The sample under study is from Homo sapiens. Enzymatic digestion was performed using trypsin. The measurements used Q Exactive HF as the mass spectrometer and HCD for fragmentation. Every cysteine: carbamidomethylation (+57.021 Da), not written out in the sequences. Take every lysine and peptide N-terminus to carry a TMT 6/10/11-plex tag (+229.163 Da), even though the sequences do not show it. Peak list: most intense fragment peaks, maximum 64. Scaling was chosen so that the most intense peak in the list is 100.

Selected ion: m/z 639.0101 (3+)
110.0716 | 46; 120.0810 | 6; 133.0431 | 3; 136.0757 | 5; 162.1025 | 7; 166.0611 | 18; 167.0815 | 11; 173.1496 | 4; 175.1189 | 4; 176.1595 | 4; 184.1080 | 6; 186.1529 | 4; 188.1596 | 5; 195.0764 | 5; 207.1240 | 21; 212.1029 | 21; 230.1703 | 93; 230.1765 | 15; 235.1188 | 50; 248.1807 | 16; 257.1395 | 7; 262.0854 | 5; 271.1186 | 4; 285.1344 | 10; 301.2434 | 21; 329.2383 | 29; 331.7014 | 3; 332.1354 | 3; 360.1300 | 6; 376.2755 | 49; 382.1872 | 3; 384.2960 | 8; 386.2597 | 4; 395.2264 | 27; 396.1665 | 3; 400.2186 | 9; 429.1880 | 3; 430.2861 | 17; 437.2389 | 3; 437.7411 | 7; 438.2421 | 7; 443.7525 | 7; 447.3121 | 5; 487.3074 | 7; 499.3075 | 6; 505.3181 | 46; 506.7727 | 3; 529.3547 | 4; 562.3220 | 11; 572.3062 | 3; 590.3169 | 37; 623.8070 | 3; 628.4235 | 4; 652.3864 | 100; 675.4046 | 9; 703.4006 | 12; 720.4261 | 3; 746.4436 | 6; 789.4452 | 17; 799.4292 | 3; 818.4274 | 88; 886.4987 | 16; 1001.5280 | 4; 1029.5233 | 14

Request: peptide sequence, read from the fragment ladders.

The precursor is at m/z 639.0101, its charge is 3+, and its neutral mass is 1914.008 Da.

The y-ion series, read from the C-terminus, with a start of 19.018 (water plus a proton):
y1 376.2755: +357.2577 = K(+229.16)
y2 505.3181: +129.0426 = E
y3 652.3864: +147.0683 = F
y4 789.4452: +137.0588 = H
y5 886.4987: +97.0535 = P
Spacing between the final y ion and MH+: 1028.52 = a gap of unknown composition

b series, reading in from the N-terminus, initial value a proton (1.007):
b1 329.2383: +328.2310 = V with the terminal +229.16
b2 430.2861: +101.0478 = T
b3 590.3169: +160.0308 = C(+57.02)
b4 703.4006: +113.0837 = L/I
b5 818.4274: +115.0268 = D
b7 1029.5233: +211.0959 = possibly N + P

What the steps support is VTCLD{211.0959}PHFEK; they leave the rest open. L stands for leucine or isoleucine, which have the same mass.

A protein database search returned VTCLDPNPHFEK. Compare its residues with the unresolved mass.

PN accounts for the 211.0959 gap (calc. 211.096).
Its calculated mass is 1914.008 Da, and the precursor gives 1914.008.

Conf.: 0.99
Peak identities: 110.07 immonium H, 120.08 immonium F, 133.04 immonium C(cam), 184.11 int PN-CO, 207.12 int PH-CO, 212.10 int PN, 230.17 whole tag, 235.12 int PH, 257.14 int HF-CO, 262.09 int TC, 285.13 int HF, 301.24 a1, 329.24 b1, 376.28 y1, 382.19 int PHF, 395.23 y4++, 430.29 b2, 443.75 y5++, 487.31 y2-H2O, 505.32 y2, 562.32 a3, 572.31 b3-H2O, 590.32 b3, 623.81 b9-NH3++, 652.39 y3, 675.40 a4, 703.40 b4, 789.45 y4, 818.43 b5, 886.50 y5, 1001.53 a7, 1029.52 b7